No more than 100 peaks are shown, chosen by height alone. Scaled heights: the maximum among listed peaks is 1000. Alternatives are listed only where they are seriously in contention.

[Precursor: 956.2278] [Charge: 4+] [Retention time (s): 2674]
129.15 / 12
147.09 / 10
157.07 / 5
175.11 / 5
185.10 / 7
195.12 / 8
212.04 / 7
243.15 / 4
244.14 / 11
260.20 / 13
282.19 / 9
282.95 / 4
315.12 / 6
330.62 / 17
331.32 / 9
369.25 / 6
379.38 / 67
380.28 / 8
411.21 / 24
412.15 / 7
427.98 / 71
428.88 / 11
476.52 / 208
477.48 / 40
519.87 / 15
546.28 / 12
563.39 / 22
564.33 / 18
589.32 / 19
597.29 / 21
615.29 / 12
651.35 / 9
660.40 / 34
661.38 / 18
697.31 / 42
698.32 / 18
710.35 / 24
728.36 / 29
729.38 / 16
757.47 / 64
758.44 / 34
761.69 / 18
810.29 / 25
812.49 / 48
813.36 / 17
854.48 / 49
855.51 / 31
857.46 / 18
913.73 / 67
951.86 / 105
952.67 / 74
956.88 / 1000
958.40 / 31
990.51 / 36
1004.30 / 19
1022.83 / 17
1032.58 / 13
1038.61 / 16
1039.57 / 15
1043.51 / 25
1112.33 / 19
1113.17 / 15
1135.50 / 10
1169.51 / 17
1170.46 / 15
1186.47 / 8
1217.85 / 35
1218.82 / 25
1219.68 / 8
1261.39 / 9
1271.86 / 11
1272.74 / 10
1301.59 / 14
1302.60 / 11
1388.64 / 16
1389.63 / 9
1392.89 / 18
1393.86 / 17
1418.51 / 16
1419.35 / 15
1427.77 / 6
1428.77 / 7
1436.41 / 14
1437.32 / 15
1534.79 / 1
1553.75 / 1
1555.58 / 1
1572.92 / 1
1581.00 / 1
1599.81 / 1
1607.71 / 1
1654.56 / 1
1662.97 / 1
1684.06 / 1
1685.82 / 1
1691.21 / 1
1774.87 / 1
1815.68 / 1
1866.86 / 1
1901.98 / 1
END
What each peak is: y1+ +R = 175.11; y3+ +PP = 369.25; y3++ = 185.10; y5+ +PP = 563.39; y5++ = 282.19; y6+ +P = 660.40; y6++ = 330.62; y7+ +P = 757.47; y7++ = 379.38; y8+ +P = 854.48; y8++ = 427.98; y9++ +P = 476.52; y10+ +S = 1038.61; y10++ = 519.87; y14+ = 1393.86; y14++ = 697.31; y15++ +K = 761.69; y19++ = 1004.30; y21++ +SE = 1112.33; y23++ +PN = 1217.85; y23+++ = 812.49; y24++ +S = 1261.39; b3+ +GDA = 244.14; b4+ +A = 315.12; b7+ +GDK = 615.29; b8+ +L = 728.36; b9+ +E = 857.46; b12+ +LSE = 1186.47; b13+ +D = 1301.59; b13++ = 651.35; b14+ +S = 1388.64; b16+ +PN = 1599.81; b24++ = 1271.86; b27++ +GGK = 1392.89; b28++ +S = 1436.41; b29+++ +P = 990.51; b30+++ +P = 1022.83; y1-H2O+ = 157.07; y5-NH3+ = 546.28; b7-H2O+ = 597.29; b8-H2O+ = 710.35; y6+ 13C = 661.38; b8+ 13C = 729.38; y7+ 13C = 758.44; y8+ 13C = 855.51; b13+ 13C = 1302.60; b14+ 13C = 1389.63
Best candidate: GDAAGDKLELSEDSPNSEQELDKIGGKSPPPPPPPPR
Confidence: 0.98
Modified residues: none
Molecular formula: C164H261N45O60
Calculated mass: 3820.8755 Da
Precursor error: +1.7 ppm
Explained intensity: 41%
Backbone bonds with an ion: 21 of 36
Residues whose order the peaks leave open: G1-A3, G5-K7, L10-E12, P15-N16, S17-E18, Q19-D22, G25-K27

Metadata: The material is from Mus musculus. The sample: strain: TX1072 female embryonic stem cell line or derived clone; material: embryonic stem cell nuclear extract; extract: anti-FLAG immunoprecipitation, on-bead digest. Digested with trypsin. Tandem mass spectra were obtained on Orbitrap Fusion by means of HCD fragmentation. Fragment masses are of low resolution, good to about 0.5 m/z.